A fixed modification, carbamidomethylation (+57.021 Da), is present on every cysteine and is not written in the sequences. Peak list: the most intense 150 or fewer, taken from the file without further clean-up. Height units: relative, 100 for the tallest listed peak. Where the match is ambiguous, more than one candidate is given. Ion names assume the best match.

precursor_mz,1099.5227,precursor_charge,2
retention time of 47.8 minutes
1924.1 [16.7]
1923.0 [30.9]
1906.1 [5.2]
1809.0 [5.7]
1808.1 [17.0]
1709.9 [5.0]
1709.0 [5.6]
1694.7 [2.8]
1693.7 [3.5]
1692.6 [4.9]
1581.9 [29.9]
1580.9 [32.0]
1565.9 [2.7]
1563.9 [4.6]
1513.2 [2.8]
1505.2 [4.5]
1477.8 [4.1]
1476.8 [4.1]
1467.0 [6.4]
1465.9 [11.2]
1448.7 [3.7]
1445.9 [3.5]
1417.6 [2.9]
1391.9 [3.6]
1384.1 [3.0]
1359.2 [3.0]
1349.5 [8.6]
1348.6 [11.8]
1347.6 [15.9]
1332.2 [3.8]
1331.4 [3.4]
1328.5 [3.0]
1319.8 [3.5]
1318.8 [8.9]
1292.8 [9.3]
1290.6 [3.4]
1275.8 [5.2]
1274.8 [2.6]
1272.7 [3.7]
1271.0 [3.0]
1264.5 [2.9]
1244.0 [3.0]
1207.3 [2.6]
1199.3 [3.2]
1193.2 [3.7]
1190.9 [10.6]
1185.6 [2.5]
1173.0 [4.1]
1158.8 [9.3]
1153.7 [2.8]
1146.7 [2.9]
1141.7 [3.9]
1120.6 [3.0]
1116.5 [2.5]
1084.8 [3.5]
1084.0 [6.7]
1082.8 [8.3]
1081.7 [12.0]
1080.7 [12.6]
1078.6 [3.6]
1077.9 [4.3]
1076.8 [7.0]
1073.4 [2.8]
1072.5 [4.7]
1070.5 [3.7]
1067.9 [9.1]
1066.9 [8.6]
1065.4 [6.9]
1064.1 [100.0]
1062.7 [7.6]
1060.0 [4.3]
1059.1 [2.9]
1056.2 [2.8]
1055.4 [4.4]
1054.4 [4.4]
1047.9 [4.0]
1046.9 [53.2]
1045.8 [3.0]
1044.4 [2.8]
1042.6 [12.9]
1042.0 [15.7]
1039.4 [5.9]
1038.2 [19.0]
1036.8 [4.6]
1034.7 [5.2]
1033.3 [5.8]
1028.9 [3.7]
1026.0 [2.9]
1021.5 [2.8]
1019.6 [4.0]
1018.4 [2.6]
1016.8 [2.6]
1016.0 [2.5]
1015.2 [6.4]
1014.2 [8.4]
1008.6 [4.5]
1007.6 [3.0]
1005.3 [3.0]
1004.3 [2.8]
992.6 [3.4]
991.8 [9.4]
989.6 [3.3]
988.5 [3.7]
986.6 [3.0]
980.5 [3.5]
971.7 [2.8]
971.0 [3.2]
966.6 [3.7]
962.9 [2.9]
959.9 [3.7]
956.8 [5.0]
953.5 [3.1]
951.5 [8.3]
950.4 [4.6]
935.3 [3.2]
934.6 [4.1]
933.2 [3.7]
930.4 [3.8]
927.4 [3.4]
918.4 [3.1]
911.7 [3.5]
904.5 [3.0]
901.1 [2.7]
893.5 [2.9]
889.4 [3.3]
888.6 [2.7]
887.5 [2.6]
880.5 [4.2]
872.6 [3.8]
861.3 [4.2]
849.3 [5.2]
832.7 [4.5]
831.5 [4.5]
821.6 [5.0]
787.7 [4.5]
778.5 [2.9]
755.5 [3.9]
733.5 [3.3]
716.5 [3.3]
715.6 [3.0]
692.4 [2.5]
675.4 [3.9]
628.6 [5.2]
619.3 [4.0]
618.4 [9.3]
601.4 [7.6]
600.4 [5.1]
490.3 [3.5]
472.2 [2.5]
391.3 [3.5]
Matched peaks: y3 +DEK at 391.3; y4 +V at 490.3; y5 +Q at 618.4; y6 +D at 733.5; y7 +F at 880.5; y8 +Q at 1008.6; y10 +RQ at 1292.8; y11 +V at 1391.9; y16++ at 991.8; y17++ +T at 1042.0; b9 at 1062.7; b10 +Q at 1190.9; b11 +Q at 1318.8; b12 +F at 1465.9; b13 +D at 1580.9; b14 +Q at 1709.0; b15 +V at 1808.1; b16 +D at 1923.0; y5-H2O at 600.4; y5-NH3 at 601.4; y10-H2O at 1274.8; y10-NH3 at 1275.8; b8-H2O at 888.6; b13-NH3 at 1563.9; b16-NH3 at 1906.1; a9 at 1034.7; y5 13C at 619.3; b11 13C at 1319.8; b12 13C at 1467.0; b13 13C at 1581.9; b14 13C at 1709.9; b15 13C at 1809.0; b16 13C at 1924.1
Putative peptide: DTNFSELVRQQFDQVDEK
P(correct): 99%
Modified residues: none
Formula: C94H144N26O35
Precursor mass error: +1.0 ppm
Share of listed intensity explained: 31%
Bonds covered: 12 of 17
Protein match: Flagellar hook-basal body complex protein FlhP (flhP, P39753)
Position in protein: 38-55
Order taken from the database: N3-L7, E17-K18

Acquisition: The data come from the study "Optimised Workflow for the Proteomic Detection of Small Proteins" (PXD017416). Species: Bacillus subtilis subsp. subtilis str. 168. Experimental condition: strain: 168 trp+; material: cells (intracellular proteins); extract: Lys-C digest; method: LTQ Orbitrap Elite, CID. How were the ions fragmented? By CID. The fragment scans are low resolution (about ±0.5 m/z).